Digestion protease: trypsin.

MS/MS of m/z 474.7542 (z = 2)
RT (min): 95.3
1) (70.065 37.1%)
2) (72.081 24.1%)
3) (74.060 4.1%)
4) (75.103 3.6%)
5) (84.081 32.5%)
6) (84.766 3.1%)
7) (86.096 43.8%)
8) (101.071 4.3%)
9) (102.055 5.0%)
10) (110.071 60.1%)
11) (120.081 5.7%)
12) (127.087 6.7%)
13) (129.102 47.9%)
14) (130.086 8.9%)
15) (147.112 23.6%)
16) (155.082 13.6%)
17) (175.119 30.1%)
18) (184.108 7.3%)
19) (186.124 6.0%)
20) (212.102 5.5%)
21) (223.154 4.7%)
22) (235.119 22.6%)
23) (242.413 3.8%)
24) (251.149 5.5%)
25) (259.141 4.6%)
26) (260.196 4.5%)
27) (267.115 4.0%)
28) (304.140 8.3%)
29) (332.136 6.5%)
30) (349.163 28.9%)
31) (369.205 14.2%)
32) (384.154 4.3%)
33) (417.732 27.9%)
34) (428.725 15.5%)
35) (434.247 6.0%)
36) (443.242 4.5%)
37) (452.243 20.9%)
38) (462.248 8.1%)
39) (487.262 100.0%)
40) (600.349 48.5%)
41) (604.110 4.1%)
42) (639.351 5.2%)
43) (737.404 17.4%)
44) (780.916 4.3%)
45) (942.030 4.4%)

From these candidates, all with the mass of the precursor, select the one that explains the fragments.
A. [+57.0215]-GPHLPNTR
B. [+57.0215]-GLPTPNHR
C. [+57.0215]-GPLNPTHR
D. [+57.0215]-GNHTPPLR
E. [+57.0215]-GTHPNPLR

Result: A, [+57.0215]-GPHLPNTR. b and y ions matched: 9 for A, 2 for B, 5 for C, 2 for D and 2 for E.

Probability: 85%
What each peak is:
70.065,Imm-P
74.060,Imm-T
86.096,Imm-L/I
110.071,Imm-H
175.119,y1
184.108,a2
212.102,b2
223.154,internal HL-CO
235.119,internal PH
251.149,internal HL
259.141,y2-NH3
349.163,b3
369.205,y6++
417.732,y7++
434.247,a4
462.248,b4
487.262,y4
600.349,y5
737.404,y6